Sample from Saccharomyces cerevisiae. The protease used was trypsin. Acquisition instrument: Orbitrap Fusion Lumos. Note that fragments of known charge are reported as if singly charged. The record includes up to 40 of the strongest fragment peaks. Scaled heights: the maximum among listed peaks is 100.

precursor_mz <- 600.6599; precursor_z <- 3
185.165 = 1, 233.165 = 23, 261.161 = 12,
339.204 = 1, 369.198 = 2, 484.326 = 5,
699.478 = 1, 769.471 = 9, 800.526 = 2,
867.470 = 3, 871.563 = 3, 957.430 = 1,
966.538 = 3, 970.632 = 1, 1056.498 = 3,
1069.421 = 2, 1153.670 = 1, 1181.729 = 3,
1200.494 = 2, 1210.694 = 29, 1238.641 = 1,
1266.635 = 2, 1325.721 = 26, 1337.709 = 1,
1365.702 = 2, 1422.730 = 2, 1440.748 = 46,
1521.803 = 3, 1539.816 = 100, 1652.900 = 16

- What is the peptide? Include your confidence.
  FLVDDGGLVDREPIVR (prob. 99%)

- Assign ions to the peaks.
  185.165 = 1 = none, 233.165 = 23 = a2, 261.161 = 12 = b2,
339.204 = 1 = none, 369.198 = 2 = none, 484.326 = 5 = y4,
699.478 = 1 = none, 769.471 = 9 = y6, 800.526 = 2 = none,
867.470 = 3 = y7-NH3, 871.563 = 3 = none, 957.430 = 1 = none,
966.538 = 3 = y8-NH3, 970.632 = 1 = none, 1056.498 = 3 = none,
1069.421 = 2 = none, 1153.670 = 1 = y10, 1181.729 = 3 = none,
1200.494 = 2 = none, 1210.694 = 29 = y11, 1238.641 = 1 = none,
1266.635 = 2 = none, 1325.721 = 26 = y12, 1337.709 = 1 = none,
1365.702 = 2 = none, 1422.730 = 2 = y13-H2O, 1440.748 = 46 = y13,
1521.803 = 3 = y14-H2O, 1539.816 = 100 = y14, 1652.900 = 16 = y15

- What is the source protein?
  eIF-2-alpha kinase activator GCN1 (GCN1, P33892), residues 1211 to 1226.

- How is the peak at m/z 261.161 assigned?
  m/z 261.161 is due to b2, that is, the first 2 residues (FL), charge 1+.